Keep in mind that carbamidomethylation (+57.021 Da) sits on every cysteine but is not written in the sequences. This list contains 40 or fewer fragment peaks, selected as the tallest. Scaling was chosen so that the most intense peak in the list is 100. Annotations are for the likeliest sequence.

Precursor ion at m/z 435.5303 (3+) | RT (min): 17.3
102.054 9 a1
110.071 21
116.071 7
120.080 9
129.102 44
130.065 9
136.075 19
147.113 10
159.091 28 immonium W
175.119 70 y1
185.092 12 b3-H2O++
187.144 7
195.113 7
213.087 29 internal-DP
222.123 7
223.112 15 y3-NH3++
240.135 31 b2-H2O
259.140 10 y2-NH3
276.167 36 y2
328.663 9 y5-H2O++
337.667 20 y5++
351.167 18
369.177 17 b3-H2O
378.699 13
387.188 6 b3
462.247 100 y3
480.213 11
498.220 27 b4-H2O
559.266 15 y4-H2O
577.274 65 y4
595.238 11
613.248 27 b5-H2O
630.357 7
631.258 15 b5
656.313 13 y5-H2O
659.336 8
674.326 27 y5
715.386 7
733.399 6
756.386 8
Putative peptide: EKEEDPDWTR
Confidence: high
Modifications: none; Chemical formula: C55H81N15O22; Explained intensity: 72%; Protein match: FHA domain-containing protein (TGME49_267600, S8EYV9); Residues: 65-74; Residues whose order the peaks leave open: E1-E3, E4-D5

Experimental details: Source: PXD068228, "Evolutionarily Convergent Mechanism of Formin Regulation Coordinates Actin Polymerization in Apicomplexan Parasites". The sample is from Toxoplasma gondii ME49. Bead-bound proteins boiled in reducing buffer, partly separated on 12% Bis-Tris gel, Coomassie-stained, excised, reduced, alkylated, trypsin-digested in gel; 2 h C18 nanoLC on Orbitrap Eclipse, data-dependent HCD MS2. Sample conditions: strain: ME49; extract: in-gel tryptic digest. Protease used: trypsin. What were the spectra measured on? Orbitrap Eclipse.